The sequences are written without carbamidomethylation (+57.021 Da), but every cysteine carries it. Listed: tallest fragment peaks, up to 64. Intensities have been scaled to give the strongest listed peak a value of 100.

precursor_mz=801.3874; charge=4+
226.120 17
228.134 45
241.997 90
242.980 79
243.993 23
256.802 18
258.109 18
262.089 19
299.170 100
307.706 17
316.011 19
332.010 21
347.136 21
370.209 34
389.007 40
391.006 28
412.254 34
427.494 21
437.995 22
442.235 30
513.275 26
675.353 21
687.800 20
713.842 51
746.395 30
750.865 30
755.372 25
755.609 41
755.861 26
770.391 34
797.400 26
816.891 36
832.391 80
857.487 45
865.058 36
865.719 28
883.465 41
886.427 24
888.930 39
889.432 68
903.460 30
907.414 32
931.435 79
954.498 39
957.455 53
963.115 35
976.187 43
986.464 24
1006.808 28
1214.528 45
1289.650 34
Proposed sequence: AINLAKSEMEMAHLYSLCDAAHAQTEVAK
Probability correct: 90%
Elemental formula: C136H220N38O45S3
Precursor mass error: -1.6 ppm
Matched intensity: 41%
Bond coverage: 12 of 28
Precursor neutral mass: 3201.520 Da
Peak annotations:
258.109 → DAA internal
299.170 → b3
412.254 → b4
442.235 → y8²⁺
513.275 → y10²⁺
713.842 → b13²⁺
746.395 → y7
750.865 → y14²⁺
770.391 → b14²⁺
832.391 → y15²⁺
883.465 → y8
886.427 → b16-H2O²⁺
888.930 → y16²⁺
889.432 → y16²⁺+i
907.414 → y24³⁺
954.498 → y9
957.455 → y17²⁺
1006.808 → y27³⁺

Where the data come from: Species in the dataset: Homo sapiens and Mus musculus. Protease used: trypsin. Instrument = Q Exactive.